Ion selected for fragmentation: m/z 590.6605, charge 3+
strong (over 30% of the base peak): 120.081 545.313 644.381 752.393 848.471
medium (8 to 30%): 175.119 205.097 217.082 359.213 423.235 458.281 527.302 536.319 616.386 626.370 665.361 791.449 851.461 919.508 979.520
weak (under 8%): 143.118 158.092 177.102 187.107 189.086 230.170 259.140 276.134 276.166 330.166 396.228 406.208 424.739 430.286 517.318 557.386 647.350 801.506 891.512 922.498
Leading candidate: [TMT6plex]-EVSVFGAVSELFTR (very high, 99%)
Formula: C78[13C]4H129N18[15N]O24 | Source protein: Hydroxymethylglutaryl-CoA lyase, mitochondrial (Hmgcl, P38060) | Protein's organism: Mus musculus | Measured neutral mass: 1768.960 Da | Stretches of unproven order: none
Peak annotations:
  120.081 Imm-F
  644.381 b4
  752.393 y6
  545.313 b3
  848.471 b6
  536.319 y4
  919.508 b7
  851.461 y7
  979.520 y9
  665.361 y5
  527.302 b3-H2O
  175.119 y1
  626.370 b4-H2O
  616.386 a4
  458.281 b2
  791.449 b5
  205.097 int(FG)
  423.235 y3
  359.213 b1
  217.082 int(SE)
  276.166 y2
  891.512 a7
  259.140 y2-NH3
  330.166 int(SEL)
  406.208 y3-NH3
  922.498 y8
  158.092 y1-NH3
  430.286 a2
  230.170 cleaved tag
  276.134 int(FGA)
  189.086 int(SE-CO)
  517.318 a3
  177.102 int(FG-CO)
  187.107 int(VS)
  647.350 y5-H2O

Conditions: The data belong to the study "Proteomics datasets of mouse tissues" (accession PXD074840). Sample: Mus musculus. Tissue lysis in RIPA, acetone precipitation, trypsin digestion, TMT11plex labelling, ZIC-HILIC glycopeptide enrichment; Vanquish Neo nanoLC, Orbitrap Exploris 240, DDA stepped HCD. Experimental condition: strain: C57BL/6N; sex: male and female mixed in TMT set. Enzyme used for proteolysis: trypsin. Precursors were fragmented using HCD; instrument: Orbitrap Exploris 240.